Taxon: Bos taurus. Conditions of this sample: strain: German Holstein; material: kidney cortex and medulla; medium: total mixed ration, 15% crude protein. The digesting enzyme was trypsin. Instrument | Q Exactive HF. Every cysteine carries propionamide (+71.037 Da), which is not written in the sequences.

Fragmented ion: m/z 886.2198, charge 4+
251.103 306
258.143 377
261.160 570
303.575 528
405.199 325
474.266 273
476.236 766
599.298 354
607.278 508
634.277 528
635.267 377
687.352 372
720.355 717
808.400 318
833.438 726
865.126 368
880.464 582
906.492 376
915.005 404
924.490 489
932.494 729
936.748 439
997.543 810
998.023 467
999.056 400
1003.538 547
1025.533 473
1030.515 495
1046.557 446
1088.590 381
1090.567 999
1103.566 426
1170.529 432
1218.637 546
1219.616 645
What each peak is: 405.199 is y3 +EEK | 476.236 is y4 +A | 607.278 is y5 +M | 720.355 is y6 +I | 833.438 is y7 +L | 932.494 is y8 +V | 1003.538 is y9 +A | 1090.567 is y10 +S | 1218.637 is y12 +GA | 924.490 is b18²⁺ | 998.023 is b19²⁺ +F | 1046.557 is b31³⁺ | 258.143 is y2-H2O | 261.160 is internal FI
Hits: {"LKPAFIKPYGTVTAAN[+0.9840]SSFLTDGASAVLIMAEEK": "60%", "LKPAFIKPYGTVTAANSSFLTDGASAVLIMAEEK with an M+1 precursor": "10%", "other": "30%"}
Either deamidation, or the instrument picked a heavier isotope.
Measured neutral mass: 3540.850 Da